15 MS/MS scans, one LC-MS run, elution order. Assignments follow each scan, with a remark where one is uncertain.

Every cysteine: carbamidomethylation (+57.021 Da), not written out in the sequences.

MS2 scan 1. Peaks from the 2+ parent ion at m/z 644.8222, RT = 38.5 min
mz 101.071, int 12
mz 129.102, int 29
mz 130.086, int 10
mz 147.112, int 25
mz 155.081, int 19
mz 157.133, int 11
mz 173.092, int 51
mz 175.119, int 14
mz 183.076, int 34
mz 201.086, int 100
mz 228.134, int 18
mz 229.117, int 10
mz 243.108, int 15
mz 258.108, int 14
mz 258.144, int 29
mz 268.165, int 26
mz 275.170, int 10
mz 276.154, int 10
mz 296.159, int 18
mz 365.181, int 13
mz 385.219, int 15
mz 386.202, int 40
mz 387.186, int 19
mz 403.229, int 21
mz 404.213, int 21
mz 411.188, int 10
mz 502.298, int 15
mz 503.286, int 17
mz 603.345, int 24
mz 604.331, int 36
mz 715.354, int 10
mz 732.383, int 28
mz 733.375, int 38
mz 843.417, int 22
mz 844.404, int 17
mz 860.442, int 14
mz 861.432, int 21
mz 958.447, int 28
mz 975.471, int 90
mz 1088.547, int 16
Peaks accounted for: b2 = 201.086 | y8 = 975.471 | a2 = 173.092 | y3-H2O = 386.202 | y6 = 733.375 | y5 = 604.331 | b2-H2O = 183.076 | y1-H2O = 129.102 | y2-H2O = 258.144 | y8-NH3 = 958.447 | y1 = 147.112 | y7-H2O = 843.417 | y7 = 861.432 | y3 = 404.213 | y3-NH3 = 387.186 | b3-H2O = 296.159 | internal-IN = 228.134 | y7-NH3 = 844.404 | y4 = 503.286 | y9 = 1088.547 | internal-NQ = 243.108 | internal-QE = 258.108 | imm(Q) = 101.071 | y2 = 276.154 | y6-H2O = 715.354 | y1-NH3 = 130.086 | b4-NH3 = 411.188
Best match: EAINQETVQQ(deam)K
Match probability: 0.60
Alternative assignments: EAINQETVQ(deam)QK (prob. 0.20); EAIN(deam)QETVQQK (prob. 0.05)

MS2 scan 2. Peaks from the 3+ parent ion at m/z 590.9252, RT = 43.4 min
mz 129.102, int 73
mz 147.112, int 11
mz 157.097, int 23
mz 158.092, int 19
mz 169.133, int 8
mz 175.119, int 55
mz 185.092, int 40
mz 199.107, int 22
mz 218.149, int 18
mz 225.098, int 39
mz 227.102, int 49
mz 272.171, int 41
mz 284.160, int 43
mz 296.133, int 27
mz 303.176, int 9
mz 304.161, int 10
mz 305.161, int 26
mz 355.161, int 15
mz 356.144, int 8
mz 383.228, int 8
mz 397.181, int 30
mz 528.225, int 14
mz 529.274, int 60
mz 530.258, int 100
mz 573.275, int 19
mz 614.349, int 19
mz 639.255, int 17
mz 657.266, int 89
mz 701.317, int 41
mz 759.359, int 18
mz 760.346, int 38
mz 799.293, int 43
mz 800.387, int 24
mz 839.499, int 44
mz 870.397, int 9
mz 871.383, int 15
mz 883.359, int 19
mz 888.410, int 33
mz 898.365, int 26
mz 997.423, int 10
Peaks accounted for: y4 = 530.258 | b6 = 657.266 | y1 = 175.119 | internal-EP = 227.102 | b2 = 225.098 | y6 = 760.346 | y7 = 888.410 | b4 = 397.181 | b3 = 296.133 | internal-EP-CO = 199.107 | b8 = 883.359 | y1-NH3 = 158.092 | b6-H2O = 639.255 | y7-NH3 = 871.383 | internal-PEQ = 355.161 | b5 = 528.225 | y2 = 304.161 | y7-H2O = 870.397 | internal-EPE = 356.144
Best match: SHATMEPEQTEPEQ(deam)R
Match probability: 0.90
Alternative assignments: SHATMEPEQ(deam)TEPEQR (prob. 0.05)
PTMs: deamidation on Q14
Error: +0.6 ppm
Matched intensity: 50%
Residues the ladder does not order: S1-H2, P7-E8, T10-E11, P12-E13

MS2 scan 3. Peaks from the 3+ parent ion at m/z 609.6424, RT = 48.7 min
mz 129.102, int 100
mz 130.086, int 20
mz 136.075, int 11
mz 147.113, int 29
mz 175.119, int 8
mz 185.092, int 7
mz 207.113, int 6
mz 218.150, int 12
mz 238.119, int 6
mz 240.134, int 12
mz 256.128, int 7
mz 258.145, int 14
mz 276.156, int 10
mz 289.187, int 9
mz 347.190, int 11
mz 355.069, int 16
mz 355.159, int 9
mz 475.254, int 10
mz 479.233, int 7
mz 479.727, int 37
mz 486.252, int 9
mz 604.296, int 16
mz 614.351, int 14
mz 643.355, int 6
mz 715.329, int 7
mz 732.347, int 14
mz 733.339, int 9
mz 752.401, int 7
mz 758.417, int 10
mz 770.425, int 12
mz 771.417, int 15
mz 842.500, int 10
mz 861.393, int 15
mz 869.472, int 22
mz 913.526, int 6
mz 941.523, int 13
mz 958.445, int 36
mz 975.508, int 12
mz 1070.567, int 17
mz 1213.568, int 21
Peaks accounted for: y1-H2O = 129.102 | y9^2 = 479.727 | y9 = 958.445 | y1 = 147.113 | b8 = 869.472 | y12 = 1213.568 | y1-NH3 = 130.086 | y6 = 604.296 | y8 = 861.393 | y7 = 732.347 | b2 = 258.145 | b5 = 614.351 | b2-H2O = 240.134 | y2 = 218.150 | y5 = 475.254 | b3-H2O = 355.159 | y3 = 289.187 | b4 = 486.252 | y7-NH3 = 715.329 | internal-PSA = 256.128 | internal-PS = 185.092 | internal-PSA-H2O = 238.119
Best match: KEDLKPSAPQ(deam)QEGEAAK
Match probability: 0.65
Alternative assignments: KEDLKPSAPQQ(deam)EGEAAK (prob. 0.35)

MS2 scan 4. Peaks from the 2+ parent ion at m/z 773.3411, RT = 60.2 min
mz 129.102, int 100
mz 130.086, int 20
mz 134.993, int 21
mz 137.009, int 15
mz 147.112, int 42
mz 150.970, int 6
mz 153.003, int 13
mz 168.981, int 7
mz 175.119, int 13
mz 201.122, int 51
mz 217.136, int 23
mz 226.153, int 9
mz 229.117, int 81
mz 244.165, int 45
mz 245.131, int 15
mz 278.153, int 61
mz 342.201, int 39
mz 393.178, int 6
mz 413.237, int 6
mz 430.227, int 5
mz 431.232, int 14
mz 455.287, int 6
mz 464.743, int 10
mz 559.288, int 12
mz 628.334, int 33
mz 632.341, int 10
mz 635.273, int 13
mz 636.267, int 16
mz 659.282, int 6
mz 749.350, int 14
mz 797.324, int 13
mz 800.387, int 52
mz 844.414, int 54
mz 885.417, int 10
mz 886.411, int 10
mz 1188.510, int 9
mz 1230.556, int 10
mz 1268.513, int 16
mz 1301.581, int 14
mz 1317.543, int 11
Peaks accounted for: y1-H2O = 129.102 | b2 = 229.117 | y2 = 278.153 | a2 = 201.122 | y1 = 147.112 | y1-NH3 = 130.086 | b11 = 1268.513 | y5 = 636.267 | y6 = 749.350 | b7 = 797.324 | y11 = 1317.543 | y7 = 886.411 | y10 = 1188.510 | y11^2 = 659.282 | y3 = 393.178
Best match: VEEGMNHINQ(deam)DMK
Match probability: 0.80
Alternative assignments: VEEGMNHIN(deam)QDMK (prob. 0.20)

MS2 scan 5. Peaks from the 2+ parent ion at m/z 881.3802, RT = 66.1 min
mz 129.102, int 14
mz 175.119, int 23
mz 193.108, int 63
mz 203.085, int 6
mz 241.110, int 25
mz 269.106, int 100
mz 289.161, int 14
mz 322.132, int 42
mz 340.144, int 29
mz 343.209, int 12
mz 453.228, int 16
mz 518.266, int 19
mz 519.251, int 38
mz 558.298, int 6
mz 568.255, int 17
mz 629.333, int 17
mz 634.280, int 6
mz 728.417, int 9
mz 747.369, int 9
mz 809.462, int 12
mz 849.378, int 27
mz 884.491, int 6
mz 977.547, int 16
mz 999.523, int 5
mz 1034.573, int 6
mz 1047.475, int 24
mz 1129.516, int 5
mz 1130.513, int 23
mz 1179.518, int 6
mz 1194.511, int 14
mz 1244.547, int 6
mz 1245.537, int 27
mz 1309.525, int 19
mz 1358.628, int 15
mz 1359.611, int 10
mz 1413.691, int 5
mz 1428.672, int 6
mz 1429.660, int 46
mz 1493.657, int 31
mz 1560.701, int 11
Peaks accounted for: b2 = 269.106 | y13-CH4SO = 1429.660 | b3-H2O = 322.132 | y4 = 519.251 | y13 = 1493.657 | b3 = 340.144 | y11-CH4SO = 1245.537 | prec-CH4SO^2 = 849.378 | a2 = 241.110 | y9 = 1047.475 | y10-CH4SO = 1130.513 | y1 = 175.119 | y11 = 1309.525 | b5 = 568.255 | b4 = 453.228 | y10 = 1194.511 | y2 = 289.161 | y14-CH4SO = 1560.701 | y6 = 747.369 | internal-MA = 203.085 | y5 = 634.280
Best match: HMALDM(ox)GNEIDTQ(deam)NR
Match probability: 0.90
Alternative assignments: nothing close
PTMs: oxidation on M6 and deamidation on Q13
Error: +0.0 ppm
Matched intensity: 70%
Residues the ladder does not order: H1-M2, G7-E9, T12-Q13

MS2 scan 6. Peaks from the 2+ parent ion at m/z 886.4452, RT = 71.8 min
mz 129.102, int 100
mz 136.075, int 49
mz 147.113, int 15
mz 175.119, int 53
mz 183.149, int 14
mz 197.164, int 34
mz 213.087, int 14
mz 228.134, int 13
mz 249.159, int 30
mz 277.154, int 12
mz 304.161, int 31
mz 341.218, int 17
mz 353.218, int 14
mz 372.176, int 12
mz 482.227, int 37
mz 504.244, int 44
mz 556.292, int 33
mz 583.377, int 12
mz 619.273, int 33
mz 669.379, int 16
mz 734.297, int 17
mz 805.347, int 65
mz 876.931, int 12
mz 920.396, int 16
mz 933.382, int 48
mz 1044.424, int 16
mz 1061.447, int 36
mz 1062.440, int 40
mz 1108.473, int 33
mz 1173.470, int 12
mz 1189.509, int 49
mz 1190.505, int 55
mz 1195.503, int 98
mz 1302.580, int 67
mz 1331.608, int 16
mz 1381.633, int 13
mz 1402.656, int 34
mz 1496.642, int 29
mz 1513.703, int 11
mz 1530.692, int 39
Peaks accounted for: y11 = 1302.580 | y7 = 805.347 | y10 isotope = 1190.505 | y1 = 175.119 | y10 = 1189.509 | y8 = 933.382 | y4 = 504.244 | y13 = 1530.692 | y9 = 1061.447 | y5 = 619.273 | y2 = 304.161 | y6 = 734.297 | internal-VLQ = 341.218 | y9-NH3 = 1044.424 | b3-H2O = 353.218 | b5 = 583.377 | y13-NH3 = 1513.703
Best match: KIQ(deam)VLQQQADDAEER
Match probability: 0.90
Alternative assignments: nothing close
PTMs: deamidation on Q3
Error: +0.6 ppm
Matched intensity: 47%
Residues the ladder does not order: K1-I2, Q3-V4, A12-E13

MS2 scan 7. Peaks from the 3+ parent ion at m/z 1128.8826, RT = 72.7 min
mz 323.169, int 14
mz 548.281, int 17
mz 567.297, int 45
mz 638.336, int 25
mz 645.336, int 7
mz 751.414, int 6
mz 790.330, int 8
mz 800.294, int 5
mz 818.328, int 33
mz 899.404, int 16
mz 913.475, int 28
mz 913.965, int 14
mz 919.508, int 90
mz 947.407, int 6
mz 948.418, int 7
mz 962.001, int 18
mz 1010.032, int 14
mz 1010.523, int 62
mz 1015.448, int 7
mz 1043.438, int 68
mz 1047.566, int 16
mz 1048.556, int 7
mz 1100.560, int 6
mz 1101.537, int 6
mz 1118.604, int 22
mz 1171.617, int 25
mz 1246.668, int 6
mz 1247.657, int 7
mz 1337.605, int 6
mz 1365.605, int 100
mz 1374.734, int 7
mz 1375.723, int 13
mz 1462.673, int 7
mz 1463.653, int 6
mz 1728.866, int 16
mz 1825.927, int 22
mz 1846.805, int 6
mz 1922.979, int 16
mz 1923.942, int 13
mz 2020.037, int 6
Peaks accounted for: b13 = 1365.605 | y9 = 919.508 | b10 = 1043.438 | y19^2 = 1010.523 | y5 = 567.297 | b7 = 818.328 | y17^2 = 913.475 | y22^2 = 1171.617 | y6 = 638.336 | y11 = 1118.604 | y17 = 1825.927 | y18^2 = 962.001 | internal-PGAPPQ = 548.281 | y16 = 1728.866 | y10 = 1047.566 | y18 = 1922.979 | internal-PPQ = 323.169 | a7 = 790.330 | a10 = 1015.448 | b14 = 1462.673 | y13 = 1374.734 | a13 = 1337.605 | y7 = 751.414 | y12 = 1246.668 | y19 = 2020.037
Best match: YSEATEHPGAPPQPPPPQQ(deam)QQAQPALAPHSAR
Match probability: 0.30
Alternative assignments: YSEATEHPGAPPQPPPPQ(deam)QQQAQPALAPHSAR (prob. 0.25); YSEATEHPGAPPQPPPPQQQ(deam)QAQPALAPHSAR (prob. 0.20); YSEATEHPGAPPQPPPPQQQQ(deam)AQPALAPHSAR (prob. 0.15)

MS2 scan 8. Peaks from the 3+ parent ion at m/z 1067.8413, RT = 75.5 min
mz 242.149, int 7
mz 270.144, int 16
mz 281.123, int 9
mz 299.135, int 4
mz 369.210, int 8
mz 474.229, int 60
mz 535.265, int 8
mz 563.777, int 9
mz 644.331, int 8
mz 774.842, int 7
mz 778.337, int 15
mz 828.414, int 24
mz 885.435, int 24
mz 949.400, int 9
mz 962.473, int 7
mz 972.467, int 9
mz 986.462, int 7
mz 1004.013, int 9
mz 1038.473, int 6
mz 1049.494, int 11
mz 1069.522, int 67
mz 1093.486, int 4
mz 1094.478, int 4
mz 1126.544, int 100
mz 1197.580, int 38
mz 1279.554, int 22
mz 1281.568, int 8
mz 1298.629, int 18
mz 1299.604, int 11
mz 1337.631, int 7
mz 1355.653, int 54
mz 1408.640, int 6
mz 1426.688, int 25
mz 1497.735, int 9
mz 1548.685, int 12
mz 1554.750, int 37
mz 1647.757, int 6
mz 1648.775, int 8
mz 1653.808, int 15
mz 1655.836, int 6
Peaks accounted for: nothing assigned
Best match: unknown

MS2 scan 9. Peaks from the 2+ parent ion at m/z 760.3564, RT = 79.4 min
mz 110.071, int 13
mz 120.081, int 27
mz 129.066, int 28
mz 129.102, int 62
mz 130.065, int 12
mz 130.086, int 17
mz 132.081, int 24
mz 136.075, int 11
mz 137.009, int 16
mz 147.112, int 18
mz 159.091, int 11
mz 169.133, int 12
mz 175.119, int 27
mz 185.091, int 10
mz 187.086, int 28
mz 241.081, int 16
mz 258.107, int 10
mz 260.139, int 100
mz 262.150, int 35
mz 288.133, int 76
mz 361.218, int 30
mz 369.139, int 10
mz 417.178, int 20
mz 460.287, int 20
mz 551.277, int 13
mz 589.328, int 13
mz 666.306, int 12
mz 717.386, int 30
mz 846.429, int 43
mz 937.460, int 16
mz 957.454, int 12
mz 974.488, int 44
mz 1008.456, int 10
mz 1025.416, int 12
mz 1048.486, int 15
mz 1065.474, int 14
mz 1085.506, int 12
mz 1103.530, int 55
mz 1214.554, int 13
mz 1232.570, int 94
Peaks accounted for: a2 = 260.139 | y10 = 1232.570 | b2 = 288.133 | y9 = 1103.530 | y8 = 974.488 | y7 = 846.429 | y2 = 262.150 | y6 = 717.386 | y3 = 361.218 | y1 = 175.119 | y4 = 460.287 | b3 = 417.178 | y5 = 589.328 | y10-H2O = 1214.554 | y8-NH3 = 957.454 | imm(W) = 159.091 | internal-EQ = 258.107
Best match: TWEEQQ(deam)QEVVSR
Match probability: 0.98
Alternative assignments: nothing close
PTMs: deamidation on Q6
Error: +2.1 ppm
Matched intensity: 61%
Residues the ladder does not order: T1-W2

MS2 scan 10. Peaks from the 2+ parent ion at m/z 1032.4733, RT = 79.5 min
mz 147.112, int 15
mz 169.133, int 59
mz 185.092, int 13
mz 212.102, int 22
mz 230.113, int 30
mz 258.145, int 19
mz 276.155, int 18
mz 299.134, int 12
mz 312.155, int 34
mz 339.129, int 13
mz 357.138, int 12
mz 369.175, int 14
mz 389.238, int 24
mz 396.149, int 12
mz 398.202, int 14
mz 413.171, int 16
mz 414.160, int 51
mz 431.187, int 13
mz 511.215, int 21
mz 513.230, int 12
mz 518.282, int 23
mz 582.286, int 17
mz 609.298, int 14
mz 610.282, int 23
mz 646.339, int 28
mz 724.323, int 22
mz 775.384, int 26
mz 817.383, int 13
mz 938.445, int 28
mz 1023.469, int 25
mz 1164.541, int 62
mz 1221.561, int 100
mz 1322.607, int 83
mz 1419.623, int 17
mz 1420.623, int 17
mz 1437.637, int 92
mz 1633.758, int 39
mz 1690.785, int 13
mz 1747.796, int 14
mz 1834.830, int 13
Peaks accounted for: y10 = 1221.561 | y12 = 1437.637 | y11 = 1322.607 | y9 = 1164.541 | b5-NH3 = 414.160 | y14 = 1633.758 | internal-PVD = 312.155 | b2 = 230.113 | y7 = 938.445 | y5 = 646.339 | y6 = 775.384 | prec-H2O^2 = 1023.469 | y3 = 389.238 | b7-NH3 = 610.282 | y4 = 518.282 | b8-H2O = 724.323 | b2-H2O = 212.102 | b6-NH3 = 511.215 | y2-H2O = 258.145 | y2 = 276.155 | y12-H2O isotope = 1420.623 | y12-H2O = 1419.623 | y1 = 147.112 | internal-GPVD = 369.175 | y16 = 1747.796 | b7-H2O = 609.298 | y17 = 1834.830 | b5 = 431.187 | y15 = 1690.785 | y14^2 = 817.383 | b3-H2O = 299.134 | b4-NH3 = 357.138
Best match: QTSGGPVDTGPEYQ(deam)QELEK
Match probability: 0.95
Alternative assignments: nothing close
PTMs: deamidation on Q14
Error: -0.5 ppm
Matched intensity: 86%
Residues the ladder does not order: Q1-T2, P6-V7, P11-E12

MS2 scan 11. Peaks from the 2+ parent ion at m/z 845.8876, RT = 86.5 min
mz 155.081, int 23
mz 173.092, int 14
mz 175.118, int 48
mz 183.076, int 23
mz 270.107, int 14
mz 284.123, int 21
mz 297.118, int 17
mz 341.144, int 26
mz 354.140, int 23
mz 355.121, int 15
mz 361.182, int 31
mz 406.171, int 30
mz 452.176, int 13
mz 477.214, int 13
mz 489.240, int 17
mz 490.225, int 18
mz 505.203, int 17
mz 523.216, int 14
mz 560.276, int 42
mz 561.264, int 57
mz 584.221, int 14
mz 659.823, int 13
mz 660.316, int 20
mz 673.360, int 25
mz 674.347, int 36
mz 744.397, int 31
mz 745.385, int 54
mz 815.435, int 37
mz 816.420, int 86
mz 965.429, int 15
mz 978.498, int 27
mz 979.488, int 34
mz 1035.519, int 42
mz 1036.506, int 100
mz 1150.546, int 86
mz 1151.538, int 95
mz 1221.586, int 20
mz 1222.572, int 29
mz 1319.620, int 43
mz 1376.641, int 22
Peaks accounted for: y10 = 1036.506 | y11 = 1151.538 | y8 = 816.420 | y5 = 561.264 | y7 = 745.385 | y1 = 175.118 | y13 = 1319.620 | y6 = 674.347 | y9 = 979.488 | y3 = 361.182 | y12 = 1222.572 | internal-GPAD = 341.144 | internal-GP = 155.081 | b4-H2O = 354.140 | b2-H2O = 183.076 | y14 = 1376.641 | internal-PAD = 284.123 | y13^2 = 660.316 | y4 = 490.225 | b3-H2O = 297.118 | b4-NH3 = 355.121 | a2 = 173.092 | b6-NH3 = 523.216 | b5-NH3 = 452.176
Best match: EANGPADGYAAIAQ(deam)ADR
Match probability: 0.95
Alternative assignments: nothing close
PTMs: deamidation on Q14
Error: +0.7 ppm
Matched intensity: 66%
Residues the ladder does not order: E1-N3, A15-D16

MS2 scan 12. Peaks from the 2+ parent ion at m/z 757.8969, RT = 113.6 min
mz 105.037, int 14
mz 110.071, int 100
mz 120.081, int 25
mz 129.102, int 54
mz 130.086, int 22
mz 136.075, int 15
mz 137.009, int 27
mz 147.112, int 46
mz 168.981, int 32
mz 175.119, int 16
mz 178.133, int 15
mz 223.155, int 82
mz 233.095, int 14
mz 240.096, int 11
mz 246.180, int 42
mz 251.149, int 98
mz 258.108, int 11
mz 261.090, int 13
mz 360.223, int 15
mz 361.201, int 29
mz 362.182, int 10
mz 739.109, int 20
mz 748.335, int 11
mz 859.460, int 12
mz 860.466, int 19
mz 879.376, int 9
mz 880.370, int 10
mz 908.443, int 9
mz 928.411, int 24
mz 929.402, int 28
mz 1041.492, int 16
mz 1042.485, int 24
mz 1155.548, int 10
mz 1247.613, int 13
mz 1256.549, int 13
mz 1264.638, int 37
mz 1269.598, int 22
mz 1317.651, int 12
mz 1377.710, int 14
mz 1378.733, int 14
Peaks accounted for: imm(H) = 110.071 | b2 = 251.149 | a2 = 223.155 | y1-H2O = 129.102 | y1 = 147.112 | y2 = 246.180 | y10 = 1264.638 | b3-H2O = 361.201 | b7 = 929.402 | b8 = 1042.485 | y1-NH3 = 130.086 | b10 = 1269.598 | y3 = 360.223 | imm(Y) = 136.075 | y11 = 1377.710 | y10-NH3 = 1247.613 | internal-QE = 258.108 | internal-QE-H2O = 240.096 | b9 = 1155.548 | b3-NH3 = 362.182
Best match: HLQEYQ(deam)ELLNVK
Match probability: 0.65
Alternative assignments: HLQ(deam)EYQELLNVK (prob. 0.20); HLQEYQELLN(deam)VK (prob. 0.05)

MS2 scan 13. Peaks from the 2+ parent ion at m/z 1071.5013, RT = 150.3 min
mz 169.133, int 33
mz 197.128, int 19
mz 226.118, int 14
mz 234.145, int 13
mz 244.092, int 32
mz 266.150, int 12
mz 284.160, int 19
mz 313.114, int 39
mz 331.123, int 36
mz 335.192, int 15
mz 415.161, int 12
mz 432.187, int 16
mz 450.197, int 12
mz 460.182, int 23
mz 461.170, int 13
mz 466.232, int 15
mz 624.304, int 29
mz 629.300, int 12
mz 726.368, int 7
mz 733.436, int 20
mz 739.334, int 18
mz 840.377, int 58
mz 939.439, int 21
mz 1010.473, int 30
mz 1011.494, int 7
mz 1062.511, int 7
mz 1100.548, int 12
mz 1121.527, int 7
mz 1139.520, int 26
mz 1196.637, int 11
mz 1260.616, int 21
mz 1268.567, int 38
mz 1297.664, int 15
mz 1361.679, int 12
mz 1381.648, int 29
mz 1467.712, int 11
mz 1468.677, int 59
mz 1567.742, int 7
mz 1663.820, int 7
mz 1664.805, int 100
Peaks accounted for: y16 = 1664.805 | y14 = 1468.677 | y8 = 840.377 | b3-H2O = 313.114 | y12 = 1268.567 | b3 = 331.123 | internal-PV-CO = 169.133 | b2 = 244.092 | y10 = 1010.473 | y13 = 1381.648 | y6 = 624.304 | y11 = 1139.520 | b4-H2O = 460.182 | y9 = 939.439 | internal-PV = 197.128 | internal-PVS = 284.160 | y7 = 739.334 | y3 = 335.192 | y4 = 466.232 | y2 = 234.145 | b4-NH3 = 461.170 | internal-PVS-H2O = 266.150 | y11-H2O = 1121.527 | y15 = 1567.742
Best match: QDSFPVSLEQ(deam)AVTDSAMTSK
Match probability: 0.99
Alternative assignments: nothing close
PTMs: deamidation on Q10
Error: +2.2 ppm
Matched intensity: 78%
Residues the ladder does not order: Q1-D2, S15-A16, S19-K20

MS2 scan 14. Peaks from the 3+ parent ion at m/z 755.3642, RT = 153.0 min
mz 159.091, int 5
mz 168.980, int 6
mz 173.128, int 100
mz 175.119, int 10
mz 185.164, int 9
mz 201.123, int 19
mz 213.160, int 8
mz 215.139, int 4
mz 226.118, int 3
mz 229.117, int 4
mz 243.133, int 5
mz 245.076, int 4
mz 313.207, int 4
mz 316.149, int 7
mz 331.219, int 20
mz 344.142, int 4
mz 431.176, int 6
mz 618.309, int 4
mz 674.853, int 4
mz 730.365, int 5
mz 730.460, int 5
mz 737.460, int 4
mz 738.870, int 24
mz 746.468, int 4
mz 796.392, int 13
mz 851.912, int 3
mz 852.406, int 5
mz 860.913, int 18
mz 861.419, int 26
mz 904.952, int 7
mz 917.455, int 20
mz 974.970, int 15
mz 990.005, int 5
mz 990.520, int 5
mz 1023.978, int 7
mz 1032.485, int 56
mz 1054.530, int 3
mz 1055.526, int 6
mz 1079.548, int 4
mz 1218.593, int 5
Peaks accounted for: a2 = 173.128 | y16^2 = 1032.485 | y13^2 isotope = 861.419 | y14^2 = 917.455 | y2 = 331.219 | b2 = 201.123 | y13^2 = 860.913 | y15^2 = 974.970 | y12^2 = 796.392 | y1 = 175.119 | y16-NH3^2 = 1023.978 | b3 = 316.149 | y8-NH3 = 1055.526 | b4 = 431.176 | y9-NH3 = 1218.593 | y13-NH3^2 = 852.406 | y11-NH3^2 = 730.365 | internal-LE = 243.133 | internal-ID = 229.117 | y10^2 = 674.853 | internal-LE-CO = 215.139 | internal-IDD = 344.142 | y2-H2O = 313.207 | y9^2 = 618.309 | internal-ED = 245.076 | y8-H2O = 1054.530 | y13-H2O^2 = 851.912
Best match: SIDDLEDQLYQQLEQN(deam)RR
Match probability: 0.85
Alternative assignments: SIDDLEDQLYQQLEQ(deam)NRR (prob. 0.05); SIDDLEDQLYQQ(deam)LEQNRR (prob. 0.05)
PTMs: deamidation on N16
Error: -0.4 ppm
Matched intensity: 81%
Residues the ladder does not order: S1-I2, D7-Q8, Y10-N16

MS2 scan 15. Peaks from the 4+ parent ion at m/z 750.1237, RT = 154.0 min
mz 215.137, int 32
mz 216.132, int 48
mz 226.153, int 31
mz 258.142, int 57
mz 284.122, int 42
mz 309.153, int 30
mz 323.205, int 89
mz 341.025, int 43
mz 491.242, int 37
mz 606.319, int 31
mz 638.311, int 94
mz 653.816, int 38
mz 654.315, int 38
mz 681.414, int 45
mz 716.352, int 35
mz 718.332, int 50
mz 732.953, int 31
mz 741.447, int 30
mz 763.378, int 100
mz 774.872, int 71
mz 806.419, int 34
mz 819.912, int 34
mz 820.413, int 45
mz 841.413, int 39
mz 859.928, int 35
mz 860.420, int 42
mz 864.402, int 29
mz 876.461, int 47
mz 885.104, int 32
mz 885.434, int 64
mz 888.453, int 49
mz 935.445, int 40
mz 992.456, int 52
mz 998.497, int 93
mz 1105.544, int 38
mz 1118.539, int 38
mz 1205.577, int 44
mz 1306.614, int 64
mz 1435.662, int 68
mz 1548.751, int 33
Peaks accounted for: y5 = 638.311 | internal-KPP = 323.205 | y13^2 = 774.872 | y12 = 1435.662 | y24^3 isotope = 885.434 | y11 = 1306.614 | y2-NH3 = 258.142 | y12^2 = 718.332 | y7 = 888.453 | internal-SK = 216.132 | y22^3 = 820.413 | y10 = 1205.577 | internal-PAD = 284.122 | y11^2 isotope = 654.315 | y11^2 = 653.816 | y9 = 1118.539 | y4 = 491.242 | y15^2 = 859.928 | b14-H2O^2 = 716.352 | y13 = 1548.751 | y24^3 = 885.104 | internal-PPKPAD = 606.319 | internal-KP = 226.153
Best match: ESKPPKPADEEAGIIQ(deam)TSTEHIFSEQK
Match probability: 0.90
Alternative assignments: nothing close
PTMs: deamidation on Q16
Error: +1.4 ppm
Matched intensity: 60%
Residues the ladder does not order: E1-K3, K6-A12, G13-I14, T19-E20, H21-I22, S24-K27

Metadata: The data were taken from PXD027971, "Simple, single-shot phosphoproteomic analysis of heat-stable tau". Species in the dataset: Macaca mulatta and Rattus norvegicus. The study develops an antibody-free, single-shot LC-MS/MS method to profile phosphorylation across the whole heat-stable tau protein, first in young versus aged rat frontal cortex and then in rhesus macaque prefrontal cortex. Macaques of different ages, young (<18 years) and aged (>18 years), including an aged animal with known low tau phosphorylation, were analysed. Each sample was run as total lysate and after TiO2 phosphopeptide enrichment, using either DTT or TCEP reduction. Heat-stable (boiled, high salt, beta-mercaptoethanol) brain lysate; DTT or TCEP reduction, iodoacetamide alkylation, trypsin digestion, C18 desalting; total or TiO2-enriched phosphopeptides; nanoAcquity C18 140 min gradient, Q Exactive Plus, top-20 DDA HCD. Digest: trypsin.